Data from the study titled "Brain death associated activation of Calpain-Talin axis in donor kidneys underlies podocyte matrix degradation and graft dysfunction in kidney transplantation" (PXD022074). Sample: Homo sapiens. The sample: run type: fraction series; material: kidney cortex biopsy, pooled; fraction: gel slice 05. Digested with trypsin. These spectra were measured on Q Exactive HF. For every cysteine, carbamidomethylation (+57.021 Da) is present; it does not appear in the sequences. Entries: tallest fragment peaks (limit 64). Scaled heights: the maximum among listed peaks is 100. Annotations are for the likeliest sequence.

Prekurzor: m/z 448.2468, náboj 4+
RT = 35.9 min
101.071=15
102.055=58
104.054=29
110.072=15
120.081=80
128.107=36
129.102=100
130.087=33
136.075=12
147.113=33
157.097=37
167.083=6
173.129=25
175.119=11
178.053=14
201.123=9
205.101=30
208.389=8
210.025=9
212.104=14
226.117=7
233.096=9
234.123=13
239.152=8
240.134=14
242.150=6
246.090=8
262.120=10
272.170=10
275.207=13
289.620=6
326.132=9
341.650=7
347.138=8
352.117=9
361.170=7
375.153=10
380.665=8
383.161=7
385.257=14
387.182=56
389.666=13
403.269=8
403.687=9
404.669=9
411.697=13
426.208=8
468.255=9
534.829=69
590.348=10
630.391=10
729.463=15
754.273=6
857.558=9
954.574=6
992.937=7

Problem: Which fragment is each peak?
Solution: 129.102: y1-18 | 120.081: F immonium | 534.829: y9^2 | 102.055: E immonium | 130.087: y1-17 | 147.113: y1 | 104.054: M immonium | 173.129: a2 | 729.463: y6 | 101.071: Q immonium | 385.257: y3-18 | 275.207: y2 | 590.348: y10-18^2 | 630.391: y5 | 857.558: y7 | 201.123: b2 | 403.269: y3 | 347.138: TMN internal | 954.574: y8-17

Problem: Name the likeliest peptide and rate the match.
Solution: {"VTMNFEPNKVNIQKK": 0.99}